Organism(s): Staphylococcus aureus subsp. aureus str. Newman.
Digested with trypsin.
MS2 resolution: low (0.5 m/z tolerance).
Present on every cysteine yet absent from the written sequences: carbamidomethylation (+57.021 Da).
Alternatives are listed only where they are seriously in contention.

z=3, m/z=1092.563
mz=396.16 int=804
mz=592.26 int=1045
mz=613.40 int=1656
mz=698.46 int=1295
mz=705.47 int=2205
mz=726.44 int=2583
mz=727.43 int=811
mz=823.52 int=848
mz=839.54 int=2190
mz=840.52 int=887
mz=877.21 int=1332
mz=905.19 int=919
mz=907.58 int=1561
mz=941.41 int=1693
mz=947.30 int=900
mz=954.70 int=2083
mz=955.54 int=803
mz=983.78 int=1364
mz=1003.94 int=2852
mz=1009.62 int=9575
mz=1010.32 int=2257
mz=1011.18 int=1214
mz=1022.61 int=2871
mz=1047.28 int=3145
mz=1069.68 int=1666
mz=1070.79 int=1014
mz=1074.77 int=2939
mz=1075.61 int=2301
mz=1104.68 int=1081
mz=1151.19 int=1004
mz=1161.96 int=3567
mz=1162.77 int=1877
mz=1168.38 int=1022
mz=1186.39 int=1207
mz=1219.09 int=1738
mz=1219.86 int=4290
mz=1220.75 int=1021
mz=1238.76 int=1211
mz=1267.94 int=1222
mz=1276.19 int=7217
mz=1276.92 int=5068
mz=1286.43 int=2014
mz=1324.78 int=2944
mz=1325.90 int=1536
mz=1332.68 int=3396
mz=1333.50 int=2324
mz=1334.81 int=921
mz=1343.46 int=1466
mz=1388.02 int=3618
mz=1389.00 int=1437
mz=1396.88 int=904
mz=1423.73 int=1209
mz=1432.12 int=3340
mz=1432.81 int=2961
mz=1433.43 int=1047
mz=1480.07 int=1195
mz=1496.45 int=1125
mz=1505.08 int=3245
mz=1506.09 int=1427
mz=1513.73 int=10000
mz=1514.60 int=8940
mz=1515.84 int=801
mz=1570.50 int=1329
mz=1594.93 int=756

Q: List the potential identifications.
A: {"HIYAQIIDDNKGVTLAQASSKDSDIATTATK": 0.99}

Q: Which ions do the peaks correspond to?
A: {"y_7": 705.47, "y_9 +SD": 907.58, "y_10 +D": 1022.61, "y_13 +SSK": 1324.78, "y_16 +AQA": 1594.93, "y_18(2+) +TL": 905.19, "y_21(2+) +KGV": 1047.28, "y_23(2+) +DN": 1161.96, "y_24(2+) +D": 1219.09, "y_26(2+) +II": 1332.68, "y_28(2+) +AQ": 1432.12, "y_29(2+) +Y": 1513.73, "y_29(3+)": 1009.62, "b_5": 613.40, "b_6 +I": 726.44, "b_7 +I": 839.54, "b_9 +DD": 1069.68, "b_16(2+)": 877.21, "b_17(2+) +Q": 941.41, "b_24(2+)": 1286.43, "y_6 or b_10(2+)": 592.26, "y_19(2+) or b_8": 954.70, "b_6 iso1": 727.43, "b_7 iso1": 840.52, "b_9 iso1": 1070.79, "y_13 iso1": 1325.90}